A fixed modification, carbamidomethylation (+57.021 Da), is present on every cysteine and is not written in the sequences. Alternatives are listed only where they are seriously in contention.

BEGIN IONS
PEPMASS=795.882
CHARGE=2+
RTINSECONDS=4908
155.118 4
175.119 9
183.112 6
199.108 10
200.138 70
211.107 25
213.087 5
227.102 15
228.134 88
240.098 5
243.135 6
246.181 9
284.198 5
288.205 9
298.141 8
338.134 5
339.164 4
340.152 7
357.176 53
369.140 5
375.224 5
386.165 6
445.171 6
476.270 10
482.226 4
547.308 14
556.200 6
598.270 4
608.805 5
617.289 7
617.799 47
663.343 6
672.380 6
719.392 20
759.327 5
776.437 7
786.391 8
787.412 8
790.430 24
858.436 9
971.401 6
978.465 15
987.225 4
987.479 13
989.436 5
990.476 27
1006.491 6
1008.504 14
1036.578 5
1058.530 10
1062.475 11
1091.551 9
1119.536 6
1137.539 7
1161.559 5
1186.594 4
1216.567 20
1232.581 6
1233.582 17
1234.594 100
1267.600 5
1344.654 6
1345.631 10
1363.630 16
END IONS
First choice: NLEPEW(diox)ATAATEVK (0.90)
Matched intensity: 64%
Bonds covered: 10 of 13
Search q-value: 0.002
Fragment assignments:
| m/z | ion |
|---|---|
| 199.108 | EP-CO internal |
| 200.138 | a2 |
| 211.107 | b2-NH3 |
| 227.102 | EP internal |
| 228.134 | b2 |
| 243.135 | LE internal |
| 246.181 | y2 |
| 339.164 | b3-H2O |
| 340.152 | b3-NH3 |
| 357.176 | b3 |
| 375.224 | y3 |
| 445.171 | PEW(diox) internal |
| 476.270 | y4 |
| 547.308 | y5 |
| 617.799 | y11²⁺ |
| 719.392 | y7 |
| 790.430 | y8 |
| 1008.504 | y9 |
| 1119.536 | y10-H2O |
| 1137.539 | y10 |
| 1234.594 | y11 |
| 1345.631 | y12-H2O |
| 1363.630 | y12 |

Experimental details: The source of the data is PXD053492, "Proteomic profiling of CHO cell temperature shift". Taxon: Cricetulus griseus. Cleavage enzyme: trypsin. Which instrument and fragmentation? Orbitrap Eclipse and HCD.